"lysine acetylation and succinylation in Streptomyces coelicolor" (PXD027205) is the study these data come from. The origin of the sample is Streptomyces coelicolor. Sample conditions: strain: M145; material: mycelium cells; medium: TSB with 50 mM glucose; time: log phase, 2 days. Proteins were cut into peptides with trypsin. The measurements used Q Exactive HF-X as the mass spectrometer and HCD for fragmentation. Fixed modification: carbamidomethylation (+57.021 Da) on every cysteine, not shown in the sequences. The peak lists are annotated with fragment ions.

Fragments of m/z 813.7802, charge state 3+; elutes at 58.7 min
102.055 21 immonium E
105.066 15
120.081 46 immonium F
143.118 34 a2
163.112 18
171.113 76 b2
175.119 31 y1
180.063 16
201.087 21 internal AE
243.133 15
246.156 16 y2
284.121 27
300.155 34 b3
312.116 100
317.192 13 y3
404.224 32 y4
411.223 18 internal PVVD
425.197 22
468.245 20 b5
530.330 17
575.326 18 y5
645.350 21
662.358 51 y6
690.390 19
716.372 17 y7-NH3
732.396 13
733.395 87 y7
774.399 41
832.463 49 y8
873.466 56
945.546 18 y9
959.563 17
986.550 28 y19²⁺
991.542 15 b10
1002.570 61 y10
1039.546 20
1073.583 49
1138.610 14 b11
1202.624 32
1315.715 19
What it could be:
  VAEPAPVVDLFAEVGLVASK[Carbamyl]SAAR	probable
PTMs: carbamylation on K20; Molecular formula: C109H179N29O34; Calculated monoisotopic mass: 2438.3169 Da; Precursor error: +0.8 ppm; Cleavages seen: 15 of 23; Protein match: Tyrosine--tRNA ligase (tyrS, Q9RJ50); Position in protein: 349-372; Taxon: Streptomyces coelicolor; Order taken from the database: V1-A2, P4-A5, P6-L10, A12-V14